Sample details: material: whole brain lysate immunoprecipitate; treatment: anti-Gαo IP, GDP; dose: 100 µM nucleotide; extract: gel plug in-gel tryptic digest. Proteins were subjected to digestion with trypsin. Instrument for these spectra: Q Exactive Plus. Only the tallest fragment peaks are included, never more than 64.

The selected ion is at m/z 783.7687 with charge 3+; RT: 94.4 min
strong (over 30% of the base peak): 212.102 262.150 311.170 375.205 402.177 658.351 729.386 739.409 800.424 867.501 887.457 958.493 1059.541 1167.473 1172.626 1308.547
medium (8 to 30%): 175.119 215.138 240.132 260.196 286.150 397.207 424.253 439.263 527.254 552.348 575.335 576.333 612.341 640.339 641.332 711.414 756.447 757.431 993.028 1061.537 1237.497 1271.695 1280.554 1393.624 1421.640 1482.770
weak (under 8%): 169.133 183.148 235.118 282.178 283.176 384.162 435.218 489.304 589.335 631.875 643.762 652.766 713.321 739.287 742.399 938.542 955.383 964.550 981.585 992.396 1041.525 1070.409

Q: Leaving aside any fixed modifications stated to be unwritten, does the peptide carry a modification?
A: Nope.

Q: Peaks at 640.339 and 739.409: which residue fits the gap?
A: The difference is 99.070, which corresponds to valine (V), residue mass 99.068.

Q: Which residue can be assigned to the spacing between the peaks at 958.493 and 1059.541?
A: Observed difference: 101.048. Matching residue: threonine (T). Residue mass: 101.048.

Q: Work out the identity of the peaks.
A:
175.12,y1 +R
262.15,y2 +S
658.35,y6
729.39,y7 +A
800.42,y8 +A
887.46,y9 +S
958.49,y10 +A
1059.54,y11 +T
1172.63,y12 +L
1271.70,y13 +V
286.15,b2 +RE
527.25,b5 +PGS
640.34,b6 +I
739.41,b7 +V
867.50,b8 +K
964.55,b9 +P
589.34,b11^2 +NV
1041.53,y11-H2O
212.10,b4-NH3^2
612.34,a6
711.41,a7
215.14,LT internal
240.13,AAP internal
311.17,PNV internal
397.21,PLAD internal
424.25,PNVL internal
439.26,VKPN internal

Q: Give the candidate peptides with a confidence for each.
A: REPGSIVKPNVLTASAAPLADSR (99%)

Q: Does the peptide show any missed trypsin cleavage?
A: After R1; 1 in total.

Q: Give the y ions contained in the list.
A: y1, y2, y6, y7, y8, y9, y10, y11, y12 and y13.

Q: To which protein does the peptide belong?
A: Protein phosphatase 1 regulatory subunit 12C (Ppp1r12c, Q3UMT1), residues 505 to 527.

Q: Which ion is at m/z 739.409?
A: mz=739.409; ion=b7; description=the first 7 residues (REPGSIV), charge 1+